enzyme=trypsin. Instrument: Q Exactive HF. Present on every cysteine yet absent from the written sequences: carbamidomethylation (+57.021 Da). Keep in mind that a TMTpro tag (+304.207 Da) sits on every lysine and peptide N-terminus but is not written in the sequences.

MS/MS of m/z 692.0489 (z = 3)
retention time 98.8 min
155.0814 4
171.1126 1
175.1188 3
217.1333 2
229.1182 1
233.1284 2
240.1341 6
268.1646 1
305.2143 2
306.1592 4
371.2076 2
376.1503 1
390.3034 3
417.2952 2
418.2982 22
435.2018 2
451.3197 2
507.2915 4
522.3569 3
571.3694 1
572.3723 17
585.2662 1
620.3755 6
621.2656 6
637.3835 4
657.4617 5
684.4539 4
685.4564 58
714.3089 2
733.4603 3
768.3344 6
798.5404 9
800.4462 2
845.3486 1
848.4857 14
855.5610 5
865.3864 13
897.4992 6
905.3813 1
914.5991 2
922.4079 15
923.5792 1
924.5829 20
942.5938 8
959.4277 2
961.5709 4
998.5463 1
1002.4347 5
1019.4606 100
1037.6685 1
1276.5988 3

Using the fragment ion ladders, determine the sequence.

For precursor m/z 692.0489 and charge 3+: neutral mass 2073.125 Da.

y ladder (C-terminus first), start = water + proton (19.018):
y1 175.1188: +156.1010 = R
y2 306.1592: +131.0404 = M
y3 435.2018: +129.0426 = E
y? 621.2656: +186.0638 = a gap that could be W, or A + D, or E + G
y? 768.3344: +147.0688 = F
y? 865.3864: +97.0520 = P
y? 922.4079: +57.0215 = G
y? 1019.4606: +97.0527 = P
y? 1276.5988: +257.1382 = a gap that could be R + T
Step from the last y ion to MH+: 797.53 = a gap, left open

b series, N-terminal end first, starting from the mass of a proton (1.007):
b1 418.2982: +417.2909 = L/I with the terminal +304.21
b3 572.3723: +154.0741 = a gap that could be G + P
b4 685.4564: +113.0841 = L/I
b5 798.5404: +113.0840 = L/I
b6 855.5610: +57.0206 = G
b7 942.5938: +87.0328 = S

b 942.5938 plus y 1019.4606 differs from the neutral mass plus two protons by 113.09 = L/I

So far the sequence reads L[154.0741 Da]LLGSLPGPF[186.0638 Da]EMR, with masses in place of the unread parts. Any L could be I.

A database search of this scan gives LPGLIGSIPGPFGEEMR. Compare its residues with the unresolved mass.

Gap 154.0741 -> PG (154.074)
Gap 186.0638 -> GE (186.064)
The whole peptide comes to 2073.125 Da, against 2073.125 measured.

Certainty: 99%
Labelled peaks:
155.0814,PG internal
171.1126,GL internal
175.1188,y1
268.1646,PGL internal
305.2143,cleaved tag
306.1592,y2
390.3034,a1
418.2982,b1
435.2018,y3
572.3723,b3
585.2662,PGPFGE internal
621.2656,y5
657.4617,a4
685.4564,b4
768.3344,y6
798.5404,b5
855.5610,b6
865.3864,y7
905.3813,y8-NH3
914.5991,a7
922.4079,y8
924.5829,b7-H2O
942.5938,b7
1002.4347,y9-NH3
1019.4606,y9
1037.6685,b8-H2O
1276.5988,y12